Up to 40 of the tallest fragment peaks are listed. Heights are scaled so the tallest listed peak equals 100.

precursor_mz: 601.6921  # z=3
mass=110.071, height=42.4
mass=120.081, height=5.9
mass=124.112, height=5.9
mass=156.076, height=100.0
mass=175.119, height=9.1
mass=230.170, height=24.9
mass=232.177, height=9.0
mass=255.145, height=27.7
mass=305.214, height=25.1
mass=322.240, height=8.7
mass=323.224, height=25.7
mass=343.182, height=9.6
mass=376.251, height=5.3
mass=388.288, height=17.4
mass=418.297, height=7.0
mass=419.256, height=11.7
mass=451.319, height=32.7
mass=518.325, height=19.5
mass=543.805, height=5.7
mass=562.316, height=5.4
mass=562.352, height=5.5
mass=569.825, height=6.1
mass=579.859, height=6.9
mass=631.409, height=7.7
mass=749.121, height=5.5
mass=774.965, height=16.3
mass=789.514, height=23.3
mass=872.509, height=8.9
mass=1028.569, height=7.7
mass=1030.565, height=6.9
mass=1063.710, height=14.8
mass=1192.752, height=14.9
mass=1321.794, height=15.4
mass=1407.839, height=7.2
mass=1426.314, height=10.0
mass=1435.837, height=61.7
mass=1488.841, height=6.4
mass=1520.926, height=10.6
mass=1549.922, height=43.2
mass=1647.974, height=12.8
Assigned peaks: y1+ +H 156.076, y2+ +V 255.145, b1+ +(+304.21)-N 419.256, b2+ +V 518.325, b3+ +L 631.409, b4+ +K(+304.21) 1063.710, b5+ +E 1192.752, b6+ +E 1321.794, b7+ +N 1435.837, b8++ +I 774.965, a7+ 1407.839, int. K(+304.21)E 562.352, imm. H 110.071, whole tag 305.214
Top hit: (+304.21)-NVLK(+304.21)EENIVH
Certainty: 0.99
PTMs: a TMTpro tag on the N-terminus and a TMTpro tag on K4 | Molecular formula: C68[13C]14H137N17[15N]4O23 | Theoretical neutral mass: 1802.0547 Da | Bonds covered: 9 of 9 | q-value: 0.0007 | Protein: Isoleucine--tRNA ligase, mitochondrial (Iars2, Q8BIJ6) | Order taken from the database: none

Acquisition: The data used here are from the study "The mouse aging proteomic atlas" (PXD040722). The sample was obtained from Mus musculus. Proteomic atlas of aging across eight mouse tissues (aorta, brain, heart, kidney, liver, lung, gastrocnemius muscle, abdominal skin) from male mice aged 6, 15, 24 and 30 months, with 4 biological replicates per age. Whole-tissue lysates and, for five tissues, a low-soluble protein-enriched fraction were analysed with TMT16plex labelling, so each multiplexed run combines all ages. The digestion used trypsin. The data come from Orbitrap Fusion Lumos.